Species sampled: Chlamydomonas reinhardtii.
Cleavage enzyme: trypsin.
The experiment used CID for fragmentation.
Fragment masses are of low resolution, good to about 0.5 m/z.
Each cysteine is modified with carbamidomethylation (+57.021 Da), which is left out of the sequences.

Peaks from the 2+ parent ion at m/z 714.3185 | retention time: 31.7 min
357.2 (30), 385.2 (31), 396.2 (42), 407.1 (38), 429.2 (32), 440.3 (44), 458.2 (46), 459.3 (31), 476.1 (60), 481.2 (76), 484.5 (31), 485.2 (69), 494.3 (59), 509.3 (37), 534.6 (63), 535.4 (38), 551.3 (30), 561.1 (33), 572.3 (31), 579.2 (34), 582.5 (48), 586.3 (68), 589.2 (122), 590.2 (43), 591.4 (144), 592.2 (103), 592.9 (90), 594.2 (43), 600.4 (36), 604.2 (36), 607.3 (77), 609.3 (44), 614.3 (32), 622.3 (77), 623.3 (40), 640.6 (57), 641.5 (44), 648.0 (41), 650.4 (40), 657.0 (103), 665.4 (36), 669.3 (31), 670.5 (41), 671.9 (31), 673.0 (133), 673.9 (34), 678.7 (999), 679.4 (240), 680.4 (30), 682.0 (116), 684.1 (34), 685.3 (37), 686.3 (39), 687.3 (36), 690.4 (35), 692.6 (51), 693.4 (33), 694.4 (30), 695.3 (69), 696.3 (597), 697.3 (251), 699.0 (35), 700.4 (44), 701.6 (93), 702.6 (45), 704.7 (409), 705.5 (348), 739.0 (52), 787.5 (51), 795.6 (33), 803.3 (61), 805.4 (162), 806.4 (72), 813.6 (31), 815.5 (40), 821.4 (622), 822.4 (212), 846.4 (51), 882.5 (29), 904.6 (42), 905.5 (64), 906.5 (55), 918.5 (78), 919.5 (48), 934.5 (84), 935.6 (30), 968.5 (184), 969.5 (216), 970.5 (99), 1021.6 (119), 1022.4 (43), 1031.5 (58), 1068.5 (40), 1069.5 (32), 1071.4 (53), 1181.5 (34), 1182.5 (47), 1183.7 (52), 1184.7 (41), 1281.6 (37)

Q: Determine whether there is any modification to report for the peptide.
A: No, none to report.

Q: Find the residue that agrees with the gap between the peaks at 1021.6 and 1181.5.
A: Delta = 159.9; match: cysteine (C) with carbamidomethylation (residue mass 160.0).

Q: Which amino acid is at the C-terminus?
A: Lysine, written K.

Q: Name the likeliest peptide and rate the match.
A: DMCSLPDDHPLK, firm

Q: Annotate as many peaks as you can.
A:
mz,ion
357.2,y3
609.3,y5
821.4,y7
1021.6,y9
1181.5,y10
657.0,y11²⁺
407.1,b3
607.3,b5
1071.4,b9
1281.6,b11
476.1,b4-H2O
589.2,b5-H2O
686.3,b6-H2O
579.2,a5
591.4,y5-H2O or y10²⁺
934.5,y8 or b8
590.2,b5-H2O M+1
822.4,y7 M+1
1022.4,y9 M+1

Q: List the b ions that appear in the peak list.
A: b3, b5, b9 and b11.

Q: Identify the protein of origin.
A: Uncharacterized protein (CHLRE_05g246000v5, A0A2K3DS57), residues 114 to 125.